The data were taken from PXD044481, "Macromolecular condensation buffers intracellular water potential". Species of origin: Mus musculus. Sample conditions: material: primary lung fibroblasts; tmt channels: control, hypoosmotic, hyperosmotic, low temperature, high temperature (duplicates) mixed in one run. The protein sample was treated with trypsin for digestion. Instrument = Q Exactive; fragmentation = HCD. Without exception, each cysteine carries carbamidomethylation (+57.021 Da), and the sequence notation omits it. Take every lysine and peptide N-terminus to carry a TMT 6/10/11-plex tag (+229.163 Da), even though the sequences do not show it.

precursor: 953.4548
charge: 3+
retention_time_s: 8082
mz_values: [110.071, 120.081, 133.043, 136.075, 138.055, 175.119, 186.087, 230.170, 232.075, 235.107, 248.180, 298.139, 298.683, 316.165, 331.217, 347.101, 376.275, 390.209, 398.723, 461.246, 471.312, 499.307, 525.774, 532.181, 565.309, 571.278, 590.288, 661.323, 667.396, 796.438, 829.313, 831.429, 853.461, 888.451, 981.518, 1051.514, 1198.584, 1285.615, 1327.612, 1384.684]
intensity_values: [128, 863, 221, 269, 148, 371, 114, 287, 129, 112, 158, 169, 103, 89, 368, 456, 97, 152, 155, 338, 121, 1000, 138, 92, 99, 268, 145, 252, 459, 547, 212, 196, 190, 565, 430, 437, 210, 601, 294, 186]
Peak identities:
ion	m/z
y_1 +R	175.119
y_3 +SQ	390.209
y_4 +A	461.246
y_5 +E	590.288
y_6 +A	661.323
y_8 +GL	831.429
y_9 +G	888.451
y_10 +Y	1051.514
y_11 +F	1198.584
y_12 +S	1285.615
y_13 +V	1384.684
b_1 +T	331.217
b_3 +PA	499.307
b_5 +PA	667.396
b_6 +E	796.438
b_7 +G	853.461
b_8 +Q	981.518
b_11 +CAD	1327.612
a_3	471.312
int GQ	186.087
int CA	232.075
int SF	235.107
int PAE	298.139
int CAD	347.101
immonium F	120.081
immonium C(cam)	133.043
immonium Y	136.075
whole tag	230.170
Possible peptides:
  TPAPAEGQCADFVSFYGGLAEASQR | 99%
PTMs: only the fixed ones
Chemical formula: C122[13C]4H189N32[15N]O41S
Monoisotopic mass: 2857.3544 Da
Explained intensity: 85%
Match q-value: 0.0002
Species: Mus musculus